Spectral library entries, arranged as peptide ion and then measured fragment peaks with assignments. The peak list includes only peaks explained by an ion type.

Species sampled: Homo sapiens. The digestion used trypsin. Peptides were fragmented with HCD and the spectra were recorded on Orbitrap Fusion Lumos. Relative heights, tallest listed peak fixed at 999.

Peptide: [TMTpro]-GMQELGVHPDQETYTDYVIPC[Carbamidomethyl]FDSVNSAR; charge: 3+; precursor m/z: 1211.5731
110.071 155 immonium H
175.119 51 y_1+
235.119 38 internal HP
341.145 48 internal PDQ
362.236 25 b_1+
447.231 29 y_4+
470.188 57 internal PDQE
493.276 31 b_2+
520.185 34 internal PC[Carbamidomethyl]FD
571.236 25 internal PDQET
576.758 43 y_10++
578.809 140 b_8++
621.335 52 b_3+
633.331 282 y_6+
684.849 110 b_10++
748.359 48 y_7+
748.877 45 b_11++
749.377 53 b_11++ isotope
750.378 186 b_4+
813.399 125 b_12++
854.918 61 b_13-H2O++
863.461 77 b_5+
863.923 57 b_13++
864.424 79 b_13++ isotope
895.426 41 y_8+
920.483 278 b_6+
945.455 54 b_14++
991.556 90 a_7+
1019.552 415 b_7+
1044.486 33 b_16-H2O++
1044.988 50 b_16-NH3++
1053.492 238 b_16++
1055.457 52 y_9+
1126.520 36 b_17-NH3++
1128.616 64 a_8+
1135.024 168 b_17++
1152.509 999 y_10+
1156.611 268 b_8+
1176.051 32 b_18-NH3++
1184.558 132 b_18++
1205.902 24 precursor-NH3+++
1241.098 31 b_19++
1265.595 238 y_11+
1364.662 100 y_12+
1368.693 24 b_10+
1527.726 110 y_13+
1642.759 27 y_14+
1643.757 44 y_14+ isotope
1743.799 51 y_15+
Estimated confidence: near certain, 99%

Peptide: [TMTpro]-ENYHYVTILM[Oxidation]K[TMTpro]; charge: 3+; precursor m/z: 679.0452
110.071 615 immonium H
136.076 187 immonium Y
273.135 32 internal YH-CO
301.129 39 internal YH
305.215 78 cleaved tag
424.715 999 b_4++
434.258 58 b_1+
451.321 330 y_1+
506.247 462 b_5++
534.358 316 y_2-CH4SO+
548.301 233 b_2+
555.781 170 b_6++
597.300 547 b_7-H2O++
598.356 204 y_2+
606.305 78 b_7++
606.807 97 b_7++ isotope
647.442 307 y_3-CH4SO+
653.843 31 b_8-H2O++
654.344 37 b_8-H2O++ isotope
683.369 203 a_3+
711.364 952 b_3+
711.441 187 y_3+
760.525 118 y_4-CH4SO+
820.429 51 a_4+
824.524 66 y_4+
848.423 231 b_4+
861.573 210 y_5-CH4SO+
925.572 113 y_5+
960.642 76 y_6-CH4SO+
1011.485 48 b_5+
1024.641 39 y_6+
1110.556 30 b_6+
Estimated confidence: near certain, 99%

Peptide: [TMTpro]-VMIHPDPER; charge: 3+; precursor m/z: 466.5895
110.072 603 immonium H
158.093 20 y_1-NH3+
175.119 212 y_1+
185.092 37 internal PD-CO
199.108 22 internal PE-CO
213.087 39 internal PD
227.103 37 internal PE
305.215 102 cleaved tag
307.151 42 y_5++
350.146 17 internal HPD
375.680 26 y_6++
376.289 52 a_1+
382.191 19 internal MIH
383.204 34 y_3-H2O+
384.188 94 y_3-NH3+
393.237 18 b_4++
401.215 999 y_3+
404.284 296 b_1+
499.215 28 y_4-NH3+
507.330 30 a_2+
516.242 47 y_4+
535.324 583 b_2+
596.268 20 y_5-NH3+
613.294 295 y_5+
620.413 93 a_3+
648.408 357 b_3+
750.353 58 y_6+
785.467 19 b_4+
863.437 25 y_7+
994.477 45 y_8+
Estimated confidence: near certain, 99%

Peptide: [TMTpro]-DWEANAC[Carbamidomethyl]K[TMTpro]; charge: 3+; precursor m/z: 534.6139
158.093 50 internal AN-CO
159.092 63 immonium W
186.087 139 internal AN
257.125 96 internal ANA
297.666 28 y_2-NH3++
305.214 194 cleaved tag
306.179 150 y_2++
420.242 448 b_1+
451.320 999 y_1+
578.326 75 a_2+
606.319 359 b_2+
611.351 567 y_2+
682.388 191 y_3+
707.369 123 a_3+
735.364 860 b_3+
778.406 51 a_4+
779.406 74 y_4-NH3+
788.390 36 b_4-H2O+
796.431 53 y_4+
806.400 372 b_4+
850.442 32 y_5-NH3+
903.419 31 b_5-NH3+
920.443 125 b_5+
991.480 43 b_6+
Estimated confidence: near certain, 99%

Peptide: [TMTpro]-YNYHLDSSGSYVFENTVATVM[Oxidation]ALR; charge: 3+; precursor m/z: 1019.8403
110.071 440 immonium H
136.076 166 immonium Y
175.119 200 y_1+
305.214 155 cleaved tag
441.726 536 b_4++
498.268 261 b_5++
555.781 869 b_6++
582.321 243 b_2+
590.292 158 b_7-H2O++
599.297 219 b_7++
633.809 296 b_8-H2O++
642.394 133 y_6-CH4SO+
642.813 129 b_8++
662.319 228 b_9-H2O++
671.324 286 b_9++
705.835 999 b_10-H2O++
706.391 134 y_6+
713.431 383 y_7-CH4SO+
714.840 612 b_10++
717.389 152 a_3+
745.385 759 b_3+
777.429 342 y_7+
787.367 619 b_11-H2O++
787.867 660 b_11-H2O++ isotope
796.373 317 b_11++
812.500 299 y_8-CH4SO+
845.906 366 b_12++
876.497 183 y_8+
882.444 289 b_4+
913.546 249 y_9-CH4SO+
977.546 199 y_9+
995.528 153 b_5+
1027.590 423 y_10-CH4SO+
1091.588 223 y_10+
1110.555 154 b_6+
1156.633 379 y_11-CH4SO+
1220.633 178 y_11+
1303.702 770 y_12-CH4SO+
1367.700 271 y_12+
1368.703 292 y_12+ isotope
1402.770 250 y_13-CH4SO+
1466.767 119 y_13+
Estimated confidence: near certain, 99%